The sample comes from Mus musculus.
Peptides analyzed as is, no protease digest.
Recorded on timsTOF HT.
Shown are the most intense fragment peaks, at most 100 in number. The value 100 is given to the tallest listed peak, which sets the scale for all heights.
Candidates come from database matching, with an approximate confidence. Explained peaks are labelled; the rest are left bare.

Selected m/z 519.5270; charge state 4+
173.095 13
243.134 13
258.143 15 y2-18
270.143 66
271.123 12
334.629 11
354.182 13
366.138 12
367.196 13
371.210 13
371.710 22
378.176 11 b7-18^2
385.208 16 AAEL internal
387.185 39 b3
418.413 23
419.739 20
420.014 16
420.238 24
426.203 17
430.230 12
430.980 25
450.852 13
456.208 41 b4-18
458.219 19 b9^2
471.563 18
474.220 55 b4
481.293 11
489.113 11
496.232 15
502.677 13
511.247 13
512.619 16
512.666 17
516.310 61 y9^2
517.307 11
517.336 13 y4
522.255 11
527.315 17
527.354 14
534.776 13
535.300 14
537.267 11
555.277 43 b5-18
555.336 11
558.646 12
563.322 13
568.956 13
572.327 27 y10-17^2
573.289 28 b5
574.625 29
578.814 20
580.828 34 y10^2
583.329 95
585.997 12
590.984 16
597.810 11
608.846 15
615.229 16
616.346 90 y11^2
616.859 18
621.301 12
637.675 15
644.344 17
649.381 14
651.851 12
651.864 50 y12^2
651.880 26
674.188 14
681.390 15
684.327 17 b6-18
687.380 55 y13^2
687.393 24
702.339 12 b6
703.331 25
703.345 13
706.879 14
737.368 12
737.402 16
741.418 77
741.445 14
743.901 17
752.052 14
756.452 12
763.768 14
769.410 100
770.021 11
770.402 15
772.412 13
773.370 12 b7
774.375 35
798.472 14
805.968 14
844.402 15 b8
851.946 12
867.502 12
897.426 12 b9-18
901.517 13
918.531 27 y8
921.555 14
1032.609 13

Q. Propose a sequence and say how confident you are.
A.
* [+42.0106]-SEKSVEAAAELSAKDLKEK	firm

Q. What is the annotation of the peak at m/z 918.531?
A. What appears at m/z 918.531 is y8, namely the last 8 residues (SAKDLKEK), charge 1+.

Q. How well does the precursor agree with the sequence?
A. Theoretical m/z 519.5271; mass error -0.2 ppm.